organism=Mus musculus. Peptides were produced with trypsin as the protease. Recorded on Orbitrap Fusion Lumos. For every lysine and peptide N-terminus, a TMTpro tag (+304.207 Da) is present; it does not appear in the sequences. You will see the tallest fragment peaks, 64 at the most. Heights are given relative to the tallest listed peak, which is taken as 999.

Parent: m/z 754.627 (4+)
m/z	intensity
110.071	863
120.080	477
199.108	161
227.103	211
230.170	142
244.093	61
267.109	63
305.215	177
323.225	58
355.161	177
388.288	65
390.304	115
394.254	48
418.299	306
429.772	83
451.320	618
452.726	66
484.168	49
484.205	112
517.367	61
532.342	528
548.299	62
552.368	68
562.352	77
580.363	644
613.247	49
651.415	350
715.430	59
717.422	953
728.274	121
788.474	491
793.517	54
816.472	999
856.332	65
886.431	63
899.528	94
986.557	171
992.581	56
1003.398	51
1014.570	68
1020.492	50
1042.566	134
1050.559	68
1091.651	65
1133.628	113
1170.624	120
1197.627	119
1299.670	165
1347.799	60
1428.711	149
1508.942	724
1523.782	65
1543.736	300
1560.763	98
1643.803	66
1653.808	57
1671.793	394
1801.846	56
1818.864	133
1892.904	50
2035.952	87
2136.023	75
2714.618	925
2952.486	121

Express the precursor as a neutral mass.
Result 3014.479 Da; calc: (m/z − 1.00728) × 4.

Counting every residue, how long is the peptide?
Length: 19 residues.

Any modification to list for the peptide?
Yes, the following: oxidation on M15.

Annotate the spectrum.
* 451.320 = y1 +K
* 580.363 = y2 +E
* 717.422 = y3 +H
* 1050.559 = y6 +SM(ox)V
* 1197.627 = y7 +F
* 418.299 = b1 +L
* 532.342 = b2 +N
* 816.472 = b4 +FH
* 1042.566 = b6 +PE
* 1170.624 = b7 +Q
* 1299.670 = b8 +E
* 1428.711 = b9 +E
* 1543.736 = b10 +D
* 1671.793 = b11 +Q
* 1818.864 = b12 +F
* 562.352 = y2-18
* 899.528 = y5-64
* 986.557 = y6-64
* 1133.628 = y7-64
* 1523.782 = y10-64
* 2136.023 = y15-64
* 1801.846 = b12-17
* 2035.952 = b14-17
* 390.304 = a1
* 651.415 = a3
* 788.474 = a4
* 1014.570 = a6
* 1643.803 = a11
* 199.108 = int(PE-28)
* 227.103 = int(PE)
* 244.093 = int(DQ)
* 267.109 = int(HE)
* 355.161 = int(PEQ)
* 484.205 = int(PEQE)
* 613.247 = int(PEQEE)
* 728.274 = int(PEQEED)
* 110.071 = imm(H)
* 120.080 = imm(F)
* 305.215 = whole tag

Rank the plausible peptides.
LNFHPEQEEDQFFSM(ox)VHEK - 99%

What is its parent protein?
FAST kinase domain-containing protein 4 (Tbrg4, Q91YM4), residues 377 to 395.

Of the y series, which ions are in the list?
y1, y2, y3, y6 and y7.

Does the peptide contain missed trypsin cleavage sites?
None.

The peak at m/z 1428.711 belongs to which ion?
m/z 1428.711 is assigned as b9, that is, the first 9 residues (LNFHPEQEE), charge 1+.